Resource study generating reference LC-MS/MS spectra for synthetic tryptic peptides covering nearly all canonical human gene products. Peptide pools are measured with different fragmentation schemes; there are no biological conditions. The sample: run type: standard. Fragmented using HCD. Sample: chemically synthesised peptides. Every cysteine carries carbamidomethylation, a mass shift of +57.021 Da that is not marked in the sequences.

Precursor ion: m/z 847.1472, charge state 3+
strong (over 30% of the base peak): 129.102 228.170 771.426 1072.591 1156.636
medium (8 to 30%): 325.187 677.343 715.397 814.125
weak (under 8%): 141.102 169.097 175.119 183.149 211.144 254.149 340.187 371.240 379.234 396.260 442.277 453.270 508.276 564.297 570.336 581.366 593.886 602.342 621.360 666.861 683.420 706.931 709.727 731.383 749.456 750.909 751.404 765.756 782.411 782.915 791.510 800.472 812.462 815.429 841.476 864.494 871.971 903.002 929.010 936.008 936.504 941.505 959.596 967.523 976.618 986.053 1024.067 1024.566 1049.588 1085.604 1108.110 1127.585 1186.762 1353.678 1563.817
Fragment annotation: 141.102 is internal PA-CO; 169.097 is internal PA; 175.119 is y(1); 211.144 is b(2)-NH3; 228.170 is b(2); 340.187 is internal PLE; 371.240 is y(3); 379.234 is b(4)-NH3; 396.260 is b(4); 442.277 is y(4); 453.270 is internal PLEI; 508.276 is internal PAPLE; 564.297 is y(9) 2+; 570.336 is y(5); 581.366 is internal PLEIK; 593.886 is b(11) 2+; 621.360 is internal PAPLEI; 677.343 is y(11) 2+; 683.420 is y(6); 706.931 is b(13) 2+; 771.426 is y(20) 3+; 782.411 is y(13) 2+; 782.915 is y(13) 2+ M+1; 812.462 is y(7); 814.125 is y(21) 3+; 841.476 is p-NH3 3+; 864.494 is b(15) 2+; 903.002 is y(15) 2+; 929.010 is b(16) 2+; 941.505 is y(8); 959.596 is b(9)-NH3; 967.523 is y(16) 2+; 976.618 is b(9); 1024.067 is y(17) 2+; 1024.566 is y(17) 2+ M+1; 1049.588 is b(18) 2+; 1072.591 is y(18) 2+; 1108.110 is y(19) 2+; 1127.585 is y(9); 1156.636 is y(20) 2+; 1186.762 is b(11); 1353.678 is y(11); 1563.817 is y(13)
Likeliest peptide: VKPAPLEIKPLPEWEELQAPVR
P(correct): 0.99
Competing matches: nothing close
Calculated monoisotopic mass: 2538.4210 Da; Precursor mass error: -0.5 ppm; Bond coverage: 17 of 21; Precursor neutral mass: 2538.420 Da